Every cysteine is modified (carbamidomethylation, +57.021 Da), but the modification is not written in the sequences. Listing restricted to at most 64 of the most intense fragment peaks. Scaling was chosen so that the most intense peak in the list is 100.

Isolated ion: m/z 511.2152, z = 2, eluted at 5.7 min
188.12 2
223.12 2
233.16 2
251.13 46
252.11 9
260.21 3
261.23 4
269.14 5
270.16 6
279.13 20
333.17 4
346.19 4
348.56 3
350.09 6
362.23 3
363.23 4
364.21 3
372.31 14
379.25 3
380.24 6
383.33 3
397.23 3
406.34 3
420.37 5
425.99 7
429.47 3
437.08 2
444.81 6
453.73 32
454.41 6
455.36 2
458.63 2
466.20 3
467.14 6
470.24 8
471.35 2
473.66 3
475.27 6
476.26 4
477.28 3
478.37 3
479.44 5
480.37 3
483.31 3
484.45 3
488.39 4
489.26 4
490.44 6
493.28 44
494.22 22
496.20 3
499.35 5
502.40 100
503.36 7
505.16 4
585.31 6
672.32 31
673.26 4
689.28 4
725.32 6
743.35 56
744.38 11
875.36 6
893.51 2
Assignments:
* 333.17 = y3 +GEK
* 470.24 = y4 +H
* 585.31 = y5 +D
* 672.32 = y6 +S
* 743.35 = y7 +A
* 372.31 = y7(2+)
* 453.73 = y8(2+) +Y
* 279.13 = b2 +DY
* 350.09 = b3 +A
* 689.28 = b6 +SDH
* 875.36 = b8 +GE
* 725.32 = y7-H2O
* 251.13 = a2
* 502.40 = precursor-H2O(2+)
* 471.35 = y4 iso1
* 673.26 = y6 iso1
* 744.38 = y7 iso1
Best hit: DYASDHGEK
ID confidence: 0.99
Formula: C42H60N12O18; Calculated monoisotopic mass: 1020.4149 Da; Explained intensity: 59%; Bonds covered: 7 of 8; Protein's organism: Homo sapiens; Neutral mass: 1020.416 Da; Residues whose order the peaks leave open: G7-E8

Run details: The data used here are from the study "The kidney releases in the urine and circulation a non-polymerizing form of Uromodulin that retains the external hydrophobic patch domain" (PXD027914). The sample derives from Homo sapiens. The sample: method: Orbitrap Fusion Lumos, chymotrypsin digest, CID. Digestion was done with chymotrypsin. The fragments were produced by CID. Fragment m/z values are accurate only to about 0.5.